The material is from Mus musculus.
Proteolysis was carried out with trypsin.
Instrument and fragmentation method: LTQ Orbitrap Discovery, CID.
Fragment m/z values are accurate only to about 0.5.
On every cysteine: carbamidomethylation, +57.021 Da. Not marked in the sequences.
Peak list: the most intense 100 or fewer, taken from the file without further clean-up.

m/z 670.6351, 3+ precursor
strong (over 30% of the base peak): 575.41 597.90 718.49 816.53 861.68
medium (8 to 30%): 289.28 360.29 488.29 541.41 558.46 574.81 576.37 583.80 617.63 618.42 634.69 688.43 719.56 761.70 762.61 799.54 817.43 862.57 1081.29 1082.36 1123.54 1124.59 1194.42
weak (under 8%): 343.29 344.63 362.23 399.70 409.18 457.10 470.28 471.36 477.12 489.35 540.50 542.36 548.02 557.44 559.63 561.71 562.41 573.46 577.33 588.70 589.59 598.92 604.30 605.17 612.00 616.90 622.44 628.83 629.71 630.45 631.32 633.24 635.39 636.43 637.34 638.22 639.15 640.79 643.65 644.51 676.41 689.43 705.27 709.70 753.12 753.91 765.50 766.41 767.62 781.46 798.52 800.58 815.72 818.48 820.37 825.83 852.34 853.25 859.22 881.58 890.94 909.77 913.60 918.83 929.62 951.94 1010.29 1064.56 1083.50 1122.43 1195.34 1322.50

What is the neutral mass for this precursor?
Taking the proton mass 1.00728 off the m/z and then multiplying by 3 gives 2008.883 Da.

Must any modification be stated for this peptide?
Yes, specifically oxidation on M1 and oxidation on M8.

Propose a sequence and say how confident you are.
M[Oxidation]EGDLNEM[Oxidation]EIQLSQANR
Chance of being right: 0.99
Alternative assignments: none

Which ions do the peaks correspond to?
718.49,b12++
861.68,b15++
597.90,b10++
575.41,y5
816.53,y7
541.41,b9++
688.43,y6
488.29,y4
761.70,b13++
360.29,y3
576.37,y5 iso1
799.54,y7-NH3
289.28,y2
817.43,y7 iso1
1194.42,b10
1322.50,b11
689.43,y6 iso1
489.35,y4 iso1
798.52,y7-H2O
800.58,y7-NH3 iso1
1195.34,b10 iso1
562.41,b5
470.28,y4-H2O
781.46,y13++
676.41,b6
929.62,y8

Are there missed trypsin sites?
None present.